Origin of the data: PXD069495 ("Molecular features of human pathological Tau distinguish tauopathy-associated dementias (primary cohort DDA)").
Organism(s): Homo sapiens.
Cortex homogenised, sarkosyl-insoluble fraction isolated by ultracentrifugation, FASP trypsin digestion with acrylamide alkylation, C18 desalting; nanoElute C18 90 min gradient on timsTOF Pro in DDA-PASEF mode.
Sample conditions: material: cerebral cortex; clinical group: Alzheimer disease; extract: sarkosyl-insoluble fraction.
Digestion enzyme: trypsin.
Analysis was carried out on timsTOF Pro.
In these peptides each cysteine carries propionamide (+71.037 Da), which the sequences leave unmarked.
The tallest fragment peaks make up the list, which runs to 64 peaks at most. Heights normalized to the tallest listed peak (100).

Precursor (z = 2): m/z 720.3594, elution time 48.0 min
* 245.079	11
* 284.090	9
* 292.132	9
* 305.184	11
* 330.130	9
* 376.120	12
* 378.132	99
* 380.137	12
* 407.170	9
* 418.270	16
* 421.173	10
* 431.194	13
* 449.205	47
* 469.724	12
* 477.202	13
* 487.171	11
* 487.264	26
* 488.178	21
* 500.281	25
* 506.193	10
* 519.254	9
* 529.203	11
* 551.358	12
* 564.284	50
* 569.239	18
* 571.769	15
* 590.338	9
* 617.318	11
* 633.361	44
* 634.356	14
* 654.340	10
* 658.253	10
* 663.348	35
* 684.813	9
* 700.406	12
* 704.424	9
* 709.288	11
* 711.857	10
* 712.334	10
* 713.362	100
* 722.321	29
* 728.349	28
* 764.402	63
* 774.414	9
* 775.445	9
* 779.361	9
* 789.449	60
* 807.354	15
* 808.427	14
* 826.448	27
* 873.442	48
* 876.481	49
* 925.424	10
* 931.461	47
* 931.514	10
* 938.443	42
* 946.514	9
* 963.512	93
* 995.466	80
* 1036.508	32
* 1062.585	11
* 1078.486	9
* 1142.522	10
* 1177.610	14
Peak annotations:
ion	m/z
y3	305.184
int(DDV)	330.130
b3	378.132
y4	418.270
a4	449.205
b4	477.202
y6	633.361
a8	779.361
y8	789.449
b8	807.354
y9	876.481
y10	963.512
y11	1062.585
y12	1177.610
Interpretation: FDDVSSGVSQLASK
Assignment confidence: 0.99
Next best: n/a
Modifications: none; Formula: C61H98N16O24; Precursor error: +7.1 ppm; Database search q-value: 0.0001; From protein: ADP-ribosylation factor GTPase-activating protein 1 (ARFGAP1, Q8N6T3); Taxon: Homo sapiens; Residues the ladder does not order: F1-D2, G7-V8, S9-Q10, A12-K14